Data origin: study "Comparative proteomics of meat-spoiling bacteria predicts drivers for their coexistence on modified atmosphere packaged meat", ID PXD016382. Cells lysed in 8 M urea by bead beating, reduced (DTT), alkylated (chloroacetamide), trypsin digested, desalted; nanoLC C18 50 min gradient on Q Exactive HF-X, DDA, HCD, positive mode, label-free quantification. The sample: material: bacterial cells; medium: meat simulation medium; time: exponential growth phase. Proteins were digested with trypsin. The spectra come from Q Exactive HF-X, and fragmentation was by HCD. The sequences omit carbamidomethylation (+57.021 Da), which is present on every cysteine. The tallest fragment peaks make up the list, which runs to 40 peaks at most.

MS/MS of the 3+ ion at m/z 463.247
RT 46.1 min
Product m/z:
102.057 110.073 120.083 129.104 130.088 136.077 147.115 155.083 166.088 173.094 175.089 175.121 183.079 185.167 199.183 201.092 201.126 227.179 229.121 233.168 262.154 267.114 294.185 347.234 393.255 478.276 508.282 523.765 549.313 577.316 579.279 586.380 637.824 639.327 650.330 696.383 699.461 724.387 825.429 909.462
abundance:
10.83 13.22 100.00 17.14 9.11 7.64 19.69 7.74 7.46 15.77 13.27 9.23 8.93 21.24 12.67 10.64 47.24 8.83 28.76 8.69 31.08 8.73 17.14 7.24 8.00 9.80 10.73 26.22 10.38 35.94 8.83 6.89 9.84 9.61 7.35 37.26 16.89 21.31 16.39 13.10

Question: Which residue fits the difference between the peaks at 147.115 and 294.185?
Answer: The gap equals 147.070 and corresponds to phenylalanine (F), which has a residue mass of 147.068.

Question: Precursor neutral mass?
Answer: The expression (m/z − 1.00728) × 3 evaluates to 1386.719 Da.

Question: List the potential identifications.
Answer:
* IVEHGNVMDVFK | 99%

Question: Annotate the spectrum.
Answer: 147.115 (y1+) | 294.185 (y2+) | 393.255 (y3+) | 508.282 (y4+) | 639.327 (y5+) | 909.462 (y8+) | 523.765 (y9++) | 637.824 (y11++) | 650.330 (b6+) | 129.104 (y1-H2O+) | 130.088 (y1-NH3+) | 579.279 (y10-H2O++) | 185.167 (a2+) | 102.057 (imm E) | 110.073 (imm H) | 120.083 (imm F)
Likely also present: VEFAMTVK (2+), giving 229.121 (b2+) | 347.234 (y3+) | 478.276 (y4+) | 549.313 (y5+) | 696.383 (y6+) | 825.429 (y7+)